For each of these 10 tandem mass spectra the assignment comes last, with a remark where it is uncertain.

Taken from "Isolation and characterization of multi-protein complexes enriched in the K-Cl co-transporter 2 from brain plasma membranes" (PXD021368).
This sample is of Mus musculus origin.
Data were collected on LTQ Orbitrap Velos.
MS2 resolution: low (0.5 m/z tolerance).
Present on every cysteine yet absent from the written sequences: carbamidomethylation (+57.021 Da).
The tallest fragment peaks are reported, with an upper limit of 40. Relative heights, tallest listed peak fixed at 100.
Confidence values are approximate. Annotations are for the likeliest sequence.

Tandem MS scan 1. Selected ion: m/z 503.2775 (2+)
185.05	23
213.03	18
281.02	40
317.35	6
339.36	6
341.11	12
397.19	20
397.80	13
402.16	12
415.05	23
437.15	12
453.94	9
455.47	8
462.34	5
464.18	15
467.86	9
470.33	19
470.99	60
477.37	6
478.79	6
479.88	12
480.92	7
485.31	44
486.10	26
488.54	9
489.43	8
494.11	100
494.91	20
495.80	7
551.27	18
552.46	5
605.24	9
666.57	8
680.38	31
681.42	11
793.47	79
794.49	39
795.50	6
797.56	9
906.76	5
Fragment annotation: y6 at 793.47, y6 iso1 at 794.49, y5 at 680.38, y6^2 at 397.19, b5 at 551.27, y5^2 at 341.11, y5 iso1 at 681.42, y2-NH3 at 339.36, y7 at 906.76
Potential peptides: {"PLLQVPT[+79.9663]R via the M+2 peak": "98%"}
Measured neutral mass: 1004.540 Da (M+2 peak)

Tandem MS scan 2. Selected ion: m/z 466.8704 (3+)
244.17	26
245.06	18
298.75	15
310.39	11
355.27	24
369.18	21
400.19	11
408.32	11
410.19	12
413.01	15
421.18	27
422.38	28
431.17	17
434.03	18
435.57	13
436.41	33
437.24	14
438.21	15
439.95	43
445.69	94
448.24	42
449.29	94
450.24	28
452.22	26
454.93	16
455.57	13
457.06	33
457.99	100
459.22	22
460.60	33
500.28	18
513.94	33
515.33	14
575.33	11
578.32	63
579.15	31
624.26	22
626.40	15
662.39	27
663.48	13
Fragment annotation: b10^2 at 578.32, y8^2 at 457.06, b9^2 at 513.94, y6 at 662.39, y2 at 244.17, y3-H2O at 355.27, b5 at 624.26, b6^2 at 369.18, y9^2 at 500.28, b7^2 at 413.01, y11^2 at 626.40, y6 iso1 at 663.48, b3 at 400.19, y5 at 575.33
Potential peptides: {"M[+15.9949]HDSHLSSDEPK": "90%"}
Precursor mass error: +0.9 ppm | Measured neutral mass: 1397.589 Da

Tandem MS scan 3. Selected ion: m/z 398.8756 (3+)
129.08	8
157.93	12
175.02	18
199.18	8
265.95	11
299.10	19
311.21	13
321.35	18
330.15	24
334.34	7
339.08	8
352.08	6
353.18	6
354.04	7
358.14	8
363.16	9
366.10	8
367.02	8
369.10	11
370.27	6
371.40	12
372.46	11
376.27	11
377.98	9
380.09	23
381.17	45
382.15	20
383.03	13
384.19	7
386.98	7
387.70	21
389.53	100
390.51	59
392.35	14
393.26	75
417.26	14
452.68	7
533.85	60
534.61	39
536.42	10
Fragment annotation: y1 at 175.02
Potential peptides: {"LHS[+79.9663]IEFVLR via the M+1 peak": "45%"}
Measured neutral mass: 1193.605 Da (M+1 peak)

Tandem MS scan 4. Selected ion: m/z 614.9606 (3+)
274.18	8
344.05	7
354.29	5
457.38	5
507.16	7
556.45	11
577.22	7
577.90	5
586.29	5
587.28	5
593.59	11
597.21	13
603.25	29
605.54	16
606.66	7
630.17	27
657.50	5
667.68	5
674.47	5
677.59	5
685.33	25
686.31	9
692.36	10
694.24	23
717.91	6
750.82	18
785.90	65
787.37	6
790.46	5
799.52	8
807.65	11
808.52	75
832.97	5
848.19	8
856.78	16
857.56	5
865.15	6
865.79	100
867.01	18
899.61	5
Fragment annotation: no assignments
Potential peptides: no confident match
Measured neutral mass: 1841.860 Da

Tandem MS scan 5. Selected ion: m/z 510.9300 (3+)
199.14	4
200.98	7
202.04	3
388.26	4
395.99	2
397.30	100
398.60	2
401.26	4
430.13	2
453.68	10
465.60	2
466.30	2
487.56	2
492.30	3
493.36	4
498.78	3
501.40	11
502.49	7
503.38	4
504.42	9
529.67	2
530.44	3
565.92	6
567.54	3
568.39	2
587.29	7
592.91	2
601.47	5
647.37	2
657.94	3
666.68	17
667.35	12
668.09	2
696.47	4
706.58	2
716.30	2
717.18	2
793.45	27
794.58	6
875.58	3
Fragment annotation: b8^2 at 397.30, b8 at 793.45, y13-H3PO4^2 at 667.35, y9^2 at 501.40, prec-H2O^3 at 504.42, b8 iso1 at 794.58, y10^2 at 565.92, b7 at 696.47, b8-H2O^2 at 388.26, b2 at 199.14, y5-H3PO4 at 567.54, y5-H2O at 647.37, y13^2 at 716.30
Potential peptides: {"PTSLEAPPAPLLS[+79.9663]R via the M+2 peak": "98%"}
Measured neutral mass: 1529.768 Da (M+2 peak)

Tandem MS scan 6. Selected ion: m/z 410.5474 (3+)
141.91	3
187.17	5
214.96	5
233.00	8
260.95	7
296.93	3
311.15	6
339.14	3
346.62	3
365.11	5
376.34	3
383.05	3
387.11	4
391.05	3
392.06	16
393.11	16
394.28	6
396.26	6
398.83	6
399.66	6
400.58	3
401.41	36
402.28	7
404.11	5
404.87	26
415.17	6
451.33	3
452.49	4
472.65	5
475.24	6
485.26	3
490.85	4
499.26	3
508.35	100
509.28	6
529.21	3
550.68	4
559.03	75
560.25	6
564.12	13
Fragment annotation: no assignments
Potential peptides: no reliable match
Measured neutral mass: 1228.620 Da

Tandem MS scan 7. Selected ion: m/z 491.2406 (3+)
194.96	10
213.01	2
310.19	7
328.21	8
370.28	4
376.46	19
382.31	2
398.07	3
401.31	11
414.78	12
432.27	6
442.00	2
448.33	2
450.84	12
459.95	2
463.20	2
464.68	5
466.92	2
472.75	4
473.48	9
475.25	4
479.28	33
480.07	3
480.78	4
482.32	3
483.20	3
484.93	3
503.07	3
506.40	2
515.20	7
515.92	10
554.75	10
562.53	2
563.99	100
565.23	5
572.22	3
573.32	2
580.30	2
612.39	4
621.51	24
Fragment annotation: no assignments
Potential peptides: no reliable match
Measured neutral mass: 1470.700 Da

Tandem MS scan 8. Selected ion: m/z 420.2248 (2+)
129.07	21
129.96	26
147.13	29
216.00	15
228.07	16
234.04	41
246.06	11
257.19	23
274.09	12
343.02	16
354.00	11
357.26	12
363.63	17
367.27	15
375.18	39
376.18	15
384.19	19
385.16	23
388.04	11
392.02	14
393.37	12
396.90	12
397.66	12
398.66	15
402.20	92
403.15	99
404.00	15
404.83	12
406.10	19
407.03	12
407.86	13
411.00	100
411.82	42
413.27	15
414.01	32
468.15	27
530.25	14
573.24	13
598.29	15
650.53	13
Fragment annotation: no assignments
Potential peptides: unidentified
Measured neutral mass: 838.435 Da

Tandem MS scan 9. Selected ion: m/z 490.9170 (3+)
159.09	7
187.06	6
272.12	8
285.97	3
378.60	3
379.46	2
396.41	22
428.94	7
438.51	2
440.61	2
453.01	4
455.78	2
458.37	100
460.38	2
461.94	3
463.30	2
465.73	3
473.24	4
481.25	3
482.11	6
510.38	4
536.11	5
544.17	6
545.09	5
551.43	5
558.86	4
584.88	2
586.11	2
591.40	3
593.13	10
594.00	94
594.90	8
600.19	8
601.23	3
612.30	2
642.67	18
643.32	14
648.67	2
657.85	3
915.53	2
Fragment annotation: no assignments
Potential peptides: no confident match
Measured neutral mass: 1469.729 Da

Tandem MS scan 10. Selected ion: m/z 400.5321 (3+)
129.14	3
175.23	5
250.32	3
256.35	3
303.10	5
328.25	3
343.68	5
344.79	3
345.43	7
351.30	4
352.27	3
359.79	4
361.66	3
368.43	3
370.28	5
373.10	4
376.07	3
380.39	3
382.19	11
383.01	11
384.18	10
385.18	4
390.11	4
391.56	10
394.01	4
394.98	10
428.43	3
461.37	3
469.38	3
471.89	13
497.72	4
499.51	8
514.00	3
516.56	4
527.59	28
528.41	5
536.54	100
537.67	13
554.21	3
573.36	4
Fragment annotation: no assignments
Potential peptides: none found
Measured neutral mass: 1198.574 Da